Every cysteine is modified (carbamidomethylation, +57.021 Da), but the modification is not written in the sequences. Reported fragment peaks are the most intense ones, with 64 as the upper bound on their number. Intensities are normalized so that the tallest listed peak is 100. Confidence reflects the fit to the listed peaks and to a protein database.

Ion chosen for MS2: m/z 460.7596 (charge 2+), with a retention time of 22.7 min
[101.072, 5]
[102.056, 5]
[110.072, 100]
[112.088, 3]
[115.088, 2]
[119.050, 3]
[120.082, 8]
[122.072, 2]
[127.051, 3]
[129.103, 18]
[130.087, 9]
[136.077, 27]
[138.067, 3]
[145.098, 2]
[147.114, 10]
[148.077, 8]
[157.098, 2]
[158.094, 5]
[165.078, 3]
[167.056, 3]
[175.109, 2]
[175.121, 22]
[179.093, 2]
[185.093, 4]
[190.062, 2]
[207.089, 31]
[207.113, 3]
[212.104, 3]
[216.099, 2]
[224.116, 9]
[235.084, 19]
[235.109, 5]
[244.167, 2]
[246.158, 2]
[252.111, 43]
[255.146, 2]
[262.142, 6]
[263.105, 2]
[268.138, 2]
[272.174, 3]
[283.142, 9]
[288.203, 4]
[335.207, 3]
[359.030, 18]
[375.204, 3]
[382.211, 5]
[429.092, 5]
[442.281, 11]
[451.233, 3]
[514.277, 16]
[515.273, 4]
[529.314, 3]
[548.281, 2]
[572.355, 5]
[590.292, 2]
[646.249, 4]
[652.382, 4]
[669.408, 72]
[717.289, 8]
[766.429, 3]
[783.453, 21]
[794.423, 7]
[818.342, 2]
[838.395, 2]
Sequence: HNPGQVLR (99%)
Mods: none | Formula: C39H65N15O11 | Calculated monoisotopic mass: 919.4988 Da | Precursor error: +6.3 ppm | Backbone bonds with an ion: 5 of 7 | Taxon: Candida albicans | Measured neutral mass: 919.505 Da
Explained peaks: 101.072 Imm-Q; 110.072 Imm-H; 112.088 Imm-R-NH3; 158.094 y1-NH3; 175.121 y1; 212.104 internal NP; 224.116 a2; 235.084 b2-NH3; 252.111 b2; 283.142 internal PGQ; 288.203 y2; 335.207 y6++; 382.211 internal PGQV; 572.355 y5; 652.382 y6-NH3; 669.408 y6; 766.429 y7-NH3; 783.453 y7

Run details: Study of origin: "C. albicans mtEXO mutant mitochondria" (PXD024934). The sample originates from Candida albicans. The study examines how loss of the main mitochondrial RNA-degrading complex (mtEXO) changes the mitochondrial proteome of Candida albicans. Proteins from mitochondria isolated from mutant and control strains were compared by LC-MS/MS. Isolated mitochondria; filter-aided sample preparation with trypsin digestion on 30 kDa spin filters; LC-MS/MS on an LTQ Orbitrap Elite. The sample: material: isolated mitochondria; extract: FASP trypsin digest. The protein sample was treated with trypsin for digestion. Recorded with HCD fragmentation (instrument: LTQ Orbitrap Elite).